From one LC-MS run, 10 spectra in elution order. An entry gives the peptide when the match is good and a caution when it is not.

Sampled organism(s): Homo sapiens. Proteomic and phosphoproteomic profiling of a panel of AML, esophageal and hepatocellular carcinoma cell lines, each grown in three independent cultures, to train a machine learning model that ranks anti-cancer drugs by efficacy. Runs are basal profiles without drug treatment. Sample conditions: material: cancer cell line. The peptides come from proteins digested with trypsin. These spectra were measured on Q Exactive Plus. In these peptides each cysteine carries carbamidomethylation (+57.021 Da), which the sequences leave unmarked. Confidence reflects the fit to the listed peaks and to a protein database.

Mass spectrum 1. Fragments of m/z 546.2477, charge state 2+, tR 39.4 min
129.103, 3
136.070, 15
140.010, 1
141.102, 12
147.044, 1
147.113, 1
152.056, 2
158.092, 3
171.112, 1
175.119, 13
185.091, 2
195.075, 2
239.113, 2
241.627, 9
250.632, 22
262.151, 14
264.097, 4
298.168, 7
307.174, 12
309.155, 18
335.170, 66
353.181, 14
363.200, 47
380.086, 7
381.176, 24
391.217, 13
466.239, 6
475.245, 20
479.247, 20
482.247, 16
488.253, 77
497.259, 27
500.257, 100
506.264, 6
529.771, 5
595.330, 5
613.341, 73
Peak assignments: 175.119 -> y1, 262.151 -> y2, 363.200 -> y3, 500.257 -> y4, 250.632 -> y4^2, 613.341 -> y5, 307.174 -> y5^2, 380.086 -> b3, 158.092 -> y1-NH3, 482.247 -> y4-H2O, 241.627 -> y4-H2O^2, 595.330 -> y5-H2O, 298.168 -> y5-H2O^2, 391.217 -> y7-H3PO4^2, 195.075 -> b2-H2O, 381.176 -> b4-H3PO4, 185.091 -> a2, 497.259 -> precursor-H3PO4^2, 239.113 -> internal HT
Candidates, best first: {"(-17.03)-QTS(+79.97)VLHTSR": "65%", "(-17.03)-QT(+79.97)SVLHTSR": "30%"}

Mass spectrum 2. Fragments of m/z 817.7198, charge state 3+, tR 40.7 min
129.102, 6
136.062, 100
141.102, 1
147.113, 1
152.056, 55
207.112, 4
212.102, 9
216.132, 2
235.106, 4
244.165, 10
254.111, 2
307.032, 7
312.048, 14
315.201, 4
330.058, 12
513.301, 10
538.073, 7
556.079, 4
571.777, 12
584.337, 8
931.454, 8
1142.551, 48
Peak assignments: 147.113 -> y1, 244.165 -> y2, 513.301 -> y5, 584.337 -> y6, 931.454 -> y9, 1142.551 -> y11, 571.777 -> y11^2, 315.201 -> b3, 129.102 -> y1-H2O
Candidates, best first: {"VSKS(+79.97)PSPASTSTVPNMTDAPTAPK": "35%", "VSKSPS(+79.97)PASTSTVPNMTDAPTAPK": "25%", "VS(+79.97)KSPSPASTSTVPNMTDAPTAPK": "5%", "VSKSPSPASTS(+79.97)TVPNMTDAPTAPK": "5%"}

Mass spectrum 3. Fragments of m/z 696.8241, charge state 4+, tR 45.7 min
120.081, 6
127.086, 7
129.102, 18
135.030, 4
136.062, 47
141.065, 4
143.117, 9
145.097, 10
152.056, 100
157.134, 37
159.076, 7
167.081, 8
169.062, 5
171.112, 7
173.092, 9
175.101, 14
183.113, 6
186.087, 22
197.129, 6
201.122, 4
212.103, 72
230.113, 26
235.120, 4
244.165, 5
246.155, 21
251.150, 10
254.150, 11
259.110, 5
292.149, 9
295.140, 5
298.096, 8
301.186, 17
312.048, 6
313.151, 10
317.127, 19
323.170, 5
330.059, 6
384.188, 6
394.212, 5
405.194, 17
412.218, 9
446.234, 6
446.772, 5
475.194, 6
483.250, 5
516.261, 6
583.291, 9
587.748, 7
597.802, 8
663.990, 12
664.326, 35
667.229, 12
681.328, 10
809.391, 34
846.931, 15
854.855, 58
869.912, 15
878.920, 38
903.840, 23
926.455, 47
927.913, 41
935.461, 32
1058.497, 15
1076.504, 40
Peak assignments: 246.155 -> y2, 446.234 -> y4, 583.291 -> y5, 292.149 -> y5^2, 809.391 -> y7, 405.194 -> y7^2, 587.748 -> y10^2, 927.913 -> y17^2, 159.076 -> b2, 230.113 -> b3, 1076.504 -> y10-H3PO4, 878.920 -> y17-H3PO4^2, 935.461 -> y18-H3PO4^2, 141.065 -> b2-H2O, 212.103 -> b3-H2O, 412.218 -> b5-H2O, 483.250 -> b6-H2O, 317.127 -> internal MGQ
Candidates, best first: {"ASAVTAMGQLSSQGLHAPTS(+79.97)PEHAEAR": "70%", "ASAVTAMGQLSSQGLHAPT(+79.97)SPEHAEAR": "20%"}

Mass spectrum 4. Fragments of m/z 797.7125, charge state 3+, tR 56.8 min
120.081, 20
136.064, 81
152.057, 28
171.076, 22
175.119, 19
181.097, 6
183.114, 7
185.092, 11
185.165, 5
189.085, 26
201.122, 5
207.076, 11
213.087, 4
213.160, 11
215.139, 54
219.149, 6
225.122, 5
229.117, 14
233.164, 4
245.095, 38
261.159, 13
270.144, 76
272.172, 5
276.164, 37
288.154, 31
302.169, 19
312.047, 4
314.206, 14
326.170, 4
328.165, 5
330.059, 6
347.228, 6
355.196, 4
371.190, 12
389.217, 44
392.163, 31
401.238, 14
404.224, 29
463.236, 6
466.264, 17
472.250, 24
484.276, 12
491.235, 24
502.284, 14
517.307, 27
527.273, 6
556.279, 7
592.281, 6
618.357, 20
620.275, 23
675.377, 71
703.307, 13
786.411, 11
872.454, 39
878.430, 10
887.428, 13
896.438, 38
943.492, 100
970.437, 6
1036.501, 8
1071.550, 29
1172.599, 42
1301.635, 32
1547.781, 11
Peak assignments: 175.119 -> y1, 276.164 -> y2, 404.224 -> y3, 517.307 -> y4, 618.357 -> y5, 675.377 -> y6, 970.437 -> y8, 189.085 -> b2, 288.154 -> b3, 401.238 -> b4, 502.284 -> b5, 786.411 -> y7-NH3, 872.454 -> y8-H3PO4, 943.492 -> y9-H3PO4, 472.250 -> y9-H3PO4^2, 1071.550 -> y10-H3PO4, 1172.599 -> y11-H3PO4, 1301.635 -> y12-H3PO4, 1547.781 -> y14-H3PO4, 896.438 -> y16-H3PO4^2, 171.076 -> b2-H2O, 270.144 -> b3-H2O, 484.276 -> b5-H2O, 183.114 -> internal TV-H2O, 185.165 -> internal VL-CO, 201.122 -> internal TV, 213.160 -> internal VL, 215.139 -> internal LT, 229.117 -> internal VE, 245.095 -> internal PM(+15.99), 314.206 -> internal TVL, 392.163 -> internal PM(+15.99)F, 620.275 -> internal PM(+15.99)FVE, 120.081 -> imm(F)
Candidates, best first: {"STVLTPM(+15.99)FVETQAS(+79.97)QGTLQTR": "99%"}
Modifications: oxidation on M7 and phosphorylation on S14 | Error: -1.3 ppm | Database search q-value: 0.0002

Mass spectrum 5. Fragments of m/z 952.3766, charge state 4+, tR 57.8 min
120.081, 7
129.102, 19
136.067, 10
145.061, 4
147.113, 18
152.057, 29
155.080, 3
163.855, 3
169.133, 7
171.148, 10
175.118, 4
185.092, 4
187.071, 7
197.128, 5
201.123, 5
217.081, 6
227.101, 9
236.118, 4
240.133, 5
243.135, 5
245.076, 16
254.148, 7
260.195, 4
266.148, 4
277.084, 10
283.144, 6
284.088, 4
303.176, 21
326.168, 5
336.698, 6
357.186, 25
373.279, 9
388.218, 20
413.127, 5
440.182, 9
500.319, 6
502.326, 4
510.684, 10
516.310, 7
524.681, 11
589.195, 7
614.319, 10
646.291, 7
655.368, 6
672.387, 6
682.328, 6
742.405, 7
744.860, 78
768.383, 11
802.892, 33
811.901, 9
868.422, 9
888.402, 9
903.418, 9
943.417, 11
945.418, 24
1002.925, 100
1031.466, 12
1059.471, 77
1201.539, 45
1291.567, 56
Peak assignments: 147.113 -> y1, 260.195 -> y2, 373.279 -> y3, 502.326 -> y4, 945.418 -> y16^2, 1002.925 -> y17^2, 1059.471 -> y18^2, 277.084 -> b2, 129.102 -> y1-H2O, 589.195 -> b6-H3PO4
Candidates, best first: {"M(+15.99)ES(+79.97)EGGADDSAEEGDLLDDDDNEDRGDDQLELIK": "60%", "M(+15.99)ESEGGADDS(+79.97)AEEGDLLDDDDNEDRGDDQLELIK": "30%"}

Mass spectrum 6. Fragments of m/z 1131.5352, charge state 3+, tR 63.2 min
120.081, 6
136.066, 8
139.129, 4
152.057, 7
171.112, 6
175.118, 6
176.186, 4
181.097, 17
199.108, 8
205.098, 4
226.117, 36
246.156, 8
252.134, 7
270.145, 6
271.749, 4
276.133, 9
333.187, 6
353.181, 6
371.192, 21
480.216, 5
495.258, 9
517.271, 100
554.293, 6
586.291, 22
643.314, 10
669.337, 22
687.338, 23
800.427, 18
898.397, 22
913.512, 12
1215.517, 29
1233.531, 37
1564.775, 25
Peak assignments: 175.118 -> y1, 246.156 -> y2, 333.187 -> y3, 517.271 -> y5, 898.397 -> y8, 1564.775 -> y14, 205.098 -> b2, 276.133 -> b3, 1233.531 -> b16, 586.291 -> y6-H3PO4, 687.338 -> y7-H3PO4, 800.427 -> y8-H3PO4, 913.512 -> y9-H3PO4, 1215.517 -> b16-H2O, 171.112 -> internal TP-CO, 181.097 -> internal TP-H2O, 199.108 -> internal TP, 226.117 -> internal PQ, 252.134 -> internal PTA-H2O, 270.145 -> internal PTA, 371.192 -> internal PTAT, 495.258 -> internal PQPTA, 554.293 -> internal PTLNQ, 120.081 -> imm(F)
Candidates, best first: {"FGAMGGGGPSAAGGGTPQPTATPTLNQLLTS(+79.97)PSSAR": "90%"}
Modifications: phosphorylation on S31 | Error: -0.9 ppm

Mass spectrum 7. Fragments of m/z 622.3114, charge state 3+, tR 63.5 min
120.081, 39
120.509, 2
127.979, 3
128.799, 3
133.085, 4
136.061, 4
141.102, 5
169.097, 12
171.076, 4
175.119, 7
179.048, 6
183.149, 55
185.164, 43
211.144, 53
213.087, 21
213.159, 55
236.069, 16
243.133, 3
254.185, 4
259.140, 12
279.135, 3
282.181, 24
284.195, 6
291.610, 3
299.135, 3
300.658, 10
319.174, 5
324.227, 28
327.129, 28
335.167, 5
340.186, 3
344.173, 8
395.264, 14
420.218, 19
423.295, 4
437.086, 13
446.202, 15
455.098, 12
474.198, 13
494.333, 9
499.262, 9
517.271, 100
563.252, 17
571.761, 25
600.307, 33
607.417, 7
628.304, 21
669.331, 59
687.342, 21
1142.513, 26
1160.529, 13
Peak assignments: 175.119 -> y1, 319.174 -> y3, 420.218 -> y4, 517.271 -> y5, 259.140 -> y5^2, 213.159 -> b2, 284.195 -> b3, 494.333 -> b5, 607.417 -> b6, 499.262 -> y5-H2O, 600.307 -> y6-H3PO4, 300.658 -> y6-H3PO4^2, 687.342 -> y7-H3PO4, 344.173 -> y7-H3PO4^2, 1160.529 -> y11-H3PO4, 185.164 -> a2, 141.102 -> internal AP-CO, 169.097 -> internal AP, 183.149 -> internal PI-CO, 211.144 -> internal PI, 213.087 -> internal PD, 282.181 -> internal LAP, 324.227 -> internal PIL, 327.129 -> internal PDN, 395.264 -> internal LAPI, 474.198 -> internal PDNF, 120.081 -> imm(F)
Candidates, best first: {"VLAPILPDNFST(+79.97)PTGSR": "98%"}
Modifications: phosphorylation on T12 | Error: -0.4 ppm

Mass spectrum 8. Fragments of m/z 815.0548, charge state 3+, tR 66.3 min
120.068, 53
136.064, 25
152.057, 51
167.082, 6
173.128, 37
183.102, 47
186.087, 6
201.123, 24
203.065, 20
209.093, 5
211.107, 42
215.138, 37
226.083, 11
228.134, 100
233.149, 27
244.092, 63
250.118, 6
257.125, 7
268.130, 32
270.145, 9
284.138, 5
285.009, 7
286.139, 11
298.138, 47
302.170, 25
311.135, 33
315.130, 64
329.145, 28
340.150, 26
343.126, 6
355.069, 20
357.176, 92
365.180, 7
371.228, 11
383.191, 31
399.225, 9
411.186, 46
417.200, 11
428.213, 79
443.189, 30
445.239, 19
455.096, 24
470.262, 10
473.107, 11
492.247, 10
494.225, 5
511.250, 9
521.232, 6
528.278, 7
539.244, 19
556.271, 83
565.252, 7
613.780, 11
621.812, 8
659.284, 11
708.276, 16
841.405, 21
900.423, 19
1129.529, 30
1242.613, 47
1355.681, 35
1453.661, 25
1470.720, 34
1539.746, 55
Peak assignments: 233.149 -> y2, 659.284 -> y11^2, 228.134 -> b2, 357.176 -> b3, 428.213 -> b4, 556.271 -> b5, 841.405 -> b8, 215.138 -> y2-H2O, 302.170 -> y3-H2O, 417.200 -> y4-H2O, 211.107 -> b2-NH3, 340.150 -> b3-NH3, 411.186 -> b4-NH3, 539.244 -> b5-NH3, 528.278 -> a5, 268.130 -> internal PST-H2O, 286.139 -> internal PST, 311.135 -> internal EAQ-H2O, 315.130 -> internal NEA, 329.145 -> internal EAQ, 399.225 -> internal PSTI, 443.189 -> internal NEAQ, 470.262 -> internal PSTIA
Candidates, best first: {"LNEAQPSTIATS(+79.97)MRDSLIDSLT": "30%", "LNEAQPSTIATSMRDS(+79.97)LIDSLT": "25%", "LNEAQPSTIAT(+79.97)SMRDSLIDSLT": "15%", "LNEAQPSTIATSMRDSLIDS(+79.97)LT": "15%"}

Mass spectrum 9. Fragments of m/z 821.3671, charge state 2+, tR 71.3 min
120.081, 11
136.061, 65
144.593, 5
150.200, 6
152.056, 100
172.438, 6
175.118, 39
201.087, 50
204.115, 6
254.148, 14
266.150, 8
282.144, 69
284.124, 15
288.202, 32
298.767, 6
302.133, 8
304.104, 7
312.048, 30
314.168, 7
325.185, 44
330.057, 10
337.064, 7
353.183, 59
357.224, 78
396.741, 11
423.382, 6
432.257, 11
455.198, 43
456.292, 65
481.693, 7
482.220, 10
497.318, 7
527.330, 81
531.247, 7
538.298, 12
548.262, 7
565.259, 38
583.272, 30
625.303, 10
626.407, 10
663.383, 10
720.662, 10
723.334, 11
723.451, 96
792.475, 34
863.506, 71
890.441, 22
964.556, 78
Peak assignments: 175.118 -> y1, 288.202 -> y2, 455.198 -> y3, 625.303 -> y5, 282.144 -> b3, 353.183 -> b4, 482.220 -> b5, 583.272 -> b6, 357.224 -> y3-H3PO4, 456.292 -> y4-H3PO4, 527.330 -> y5-H3PO4, 723.451 -> y7-H3PO4, 890.441 -> y8-H3PO4, 565.259 -> b6-H2O, 723.334 -> b8-H3PO4, 254.148 -> a3, 325.185 -> a4, 201.087 -> internal AE, 284.124 -> internal AET-H2O, 302.133 -> internal AET, 314.168 -> internal LAE
Candidates, best first: {"(-17.03)-QGLAETAS(+79.97)PVAVS(+79.97)LR": "99%"}
Modifications: cyclisation to pyroglutamate on the N-terminus, phosphorylation on S8 and phosphorylation on S13 | Error: -1.0 ppm | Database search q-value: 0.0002

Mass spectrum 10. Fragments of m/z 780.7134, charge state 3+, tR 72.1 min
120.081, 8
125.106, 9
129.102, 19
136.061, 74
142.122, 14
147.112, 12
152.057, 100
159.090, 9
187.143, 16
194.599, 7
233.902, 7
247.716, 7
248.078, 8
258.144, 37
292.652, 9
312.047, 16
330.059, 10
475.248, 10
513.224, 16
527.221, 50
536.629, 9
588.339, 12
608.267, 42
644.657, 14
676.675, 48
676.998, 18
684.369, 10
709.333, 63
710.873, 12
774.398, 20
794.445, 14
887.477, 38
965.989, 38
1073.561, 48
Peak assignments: 147.112 -> y1, 475.248 -> y4, 588.339 -> y5, 774.398 -> y7, 887.477 -> y8, 1073.561 -> y9, 710.873 -> y12^2, 709.333 -> y18^3, 129.102 -> y1-H2O, 258.144 -> y2-NH3, 965.989 -> y17-H3PO4^2, 187.143 -> a2, 159.090 -> imm(W)
Candidates, best first: {"LTPPESQS(+79.97)PLHWLADLAEQK": "65%", "LTPPES(+79.97)QSPLHWLADLAEQK": "15%", "LT(+79.97)PPESQSPLHWLADLAEQK": "5%"}